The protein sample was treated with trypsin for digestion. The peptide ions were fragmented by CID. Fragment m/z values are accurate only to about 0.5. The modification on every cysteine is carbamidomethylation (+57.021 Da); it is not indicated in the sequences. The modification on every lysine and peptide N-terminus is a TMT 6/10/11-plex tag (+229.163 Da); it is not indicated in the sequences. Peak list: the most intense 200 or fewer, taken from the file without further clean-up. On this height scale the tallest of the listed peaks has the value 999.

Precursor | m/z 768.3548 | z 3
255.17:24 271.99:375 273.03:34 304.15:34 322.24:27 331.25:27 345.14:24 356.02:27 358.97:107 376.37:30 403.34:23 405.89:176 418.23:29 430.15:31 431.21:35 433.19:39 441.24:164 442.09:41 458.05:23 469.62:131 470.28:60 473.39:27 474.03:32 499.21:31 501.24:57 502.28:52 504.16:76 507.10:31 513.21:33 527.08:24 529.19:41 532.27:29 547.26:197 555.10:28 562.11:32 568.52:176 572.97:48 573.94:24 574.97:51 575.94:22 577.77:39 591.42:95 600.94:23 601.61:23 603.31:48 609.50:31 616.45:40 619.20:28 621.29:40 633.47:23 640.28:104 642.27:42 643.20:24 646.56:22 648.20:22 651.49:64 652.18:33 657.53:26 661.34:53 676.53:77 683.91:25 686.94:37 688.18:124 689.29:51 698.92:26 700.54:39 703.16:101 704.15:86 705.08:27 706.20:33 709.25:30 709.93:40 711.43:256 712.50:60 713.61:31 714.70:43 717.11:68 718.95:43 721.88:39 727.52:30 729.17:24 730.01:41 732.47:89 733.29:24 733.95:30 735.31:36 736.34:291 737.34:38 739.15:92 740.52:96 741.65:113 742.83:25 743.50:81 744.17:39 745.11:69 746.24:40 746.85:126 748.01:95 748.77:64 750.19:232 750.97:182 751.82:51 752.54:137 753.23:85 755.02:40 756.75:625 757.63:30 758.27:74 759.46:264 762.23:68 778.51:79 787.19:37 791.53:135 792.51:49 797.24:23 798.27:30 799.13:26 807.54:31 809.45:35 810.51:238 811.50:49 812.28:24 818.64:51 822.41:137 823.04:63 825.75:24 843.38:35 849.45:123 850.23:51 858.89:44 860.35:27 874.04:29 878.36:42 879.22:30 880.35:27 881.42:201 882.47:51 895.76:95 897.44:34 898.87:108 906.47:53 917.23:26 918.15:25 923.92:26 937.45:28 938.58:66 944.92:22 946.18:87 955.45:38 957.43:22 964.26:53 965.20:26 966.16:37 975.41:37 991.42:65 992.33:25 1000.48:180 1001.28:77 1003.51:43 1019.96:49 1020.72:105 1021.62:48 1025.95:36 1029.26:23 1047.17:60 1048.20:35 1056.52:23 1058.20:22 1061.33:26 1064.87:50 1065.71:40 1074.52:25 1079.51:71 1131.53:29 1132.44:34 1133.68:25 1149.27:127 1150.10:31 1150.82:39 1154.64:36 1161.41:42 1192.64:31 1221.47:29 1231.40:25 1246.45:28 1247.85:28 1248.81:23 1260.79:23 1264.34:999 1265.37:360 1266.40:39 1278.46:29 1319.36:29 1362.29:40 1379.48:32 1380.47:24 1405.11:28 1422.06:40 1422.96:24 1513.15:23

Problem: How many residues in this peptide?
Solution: A total of 19 residues.

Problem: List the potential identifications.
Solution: {"EPALAVAGSEENDDENEER": 0.99}

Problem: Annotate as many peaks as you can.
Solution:
mz,ion
304.15,y2
405.89,b6²⁺
433.19,y3
547.26,y4
711.43,b5
712.50,b5 iso1
756.75,b13²⁺
791.53,y6
810.51,b6
811.50,b6 iso1
881.42,b7
882.47,b7 iso1
938.58,b8
1000.48,b17²⁺
1149.27,y9
1150.10,y9 iso1
1154.64,b10
1278.46,y10

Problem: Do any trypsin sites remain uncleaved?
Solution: Missed sites: 0.

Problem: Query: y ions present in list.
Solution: y2, y3, y4, y6, y9 and y10.

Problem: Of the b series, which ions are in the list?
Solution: b5, b6, b7, b8, b10, b13 and b17.